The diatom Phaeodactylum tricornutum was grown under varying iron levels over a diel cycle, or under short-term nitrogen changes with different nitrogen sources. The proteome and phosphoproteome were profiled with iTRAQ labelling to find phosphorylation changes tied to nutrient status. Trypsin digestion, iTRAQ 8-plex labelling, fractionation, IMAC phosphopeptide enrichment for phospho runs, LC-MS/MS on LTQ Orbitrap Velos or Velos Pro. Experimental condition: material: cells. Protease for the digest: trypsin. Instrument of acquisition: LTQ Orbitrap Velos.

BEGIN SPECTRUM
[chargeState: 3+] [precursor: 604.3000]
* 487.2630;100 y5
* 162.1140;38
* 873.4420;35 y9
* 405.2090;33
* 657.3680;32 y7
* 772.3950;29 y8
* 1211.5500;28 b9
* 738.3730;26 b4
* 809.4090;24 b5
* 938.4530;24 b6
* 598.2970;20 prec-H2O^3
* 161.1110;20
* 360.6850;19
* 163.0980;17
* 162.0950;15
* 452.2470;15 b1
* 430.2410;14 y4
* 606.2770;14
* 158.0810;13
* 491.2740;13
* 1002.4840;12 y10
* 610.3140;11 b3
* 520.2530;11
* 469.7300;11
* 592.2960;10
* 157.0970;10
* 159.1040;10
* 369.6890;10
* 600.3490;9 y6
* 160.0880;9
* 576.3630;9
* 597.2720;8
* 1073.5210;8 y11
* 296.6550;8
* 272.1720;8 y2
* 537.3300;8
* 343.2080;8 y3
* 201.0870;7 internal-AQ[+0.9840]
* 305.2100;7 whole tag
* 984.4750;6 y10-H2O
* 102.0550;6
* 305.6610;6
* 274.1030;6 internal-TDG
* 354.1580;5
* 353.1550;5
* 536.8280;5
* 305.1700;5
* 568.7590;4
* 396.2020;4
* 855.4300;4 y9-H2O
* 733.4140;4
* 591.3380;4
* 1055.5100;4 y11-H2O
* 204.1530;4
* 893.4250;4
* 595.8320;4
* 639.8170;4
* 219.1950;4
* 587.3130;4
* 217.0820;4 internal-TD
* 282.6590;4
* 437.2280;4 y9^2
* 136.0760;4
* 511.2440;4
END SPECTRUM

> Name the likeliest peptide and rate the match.
[+304.2054]-M[+15.9949]GTQAQ[+0.9840]TDGIGSAPR [high]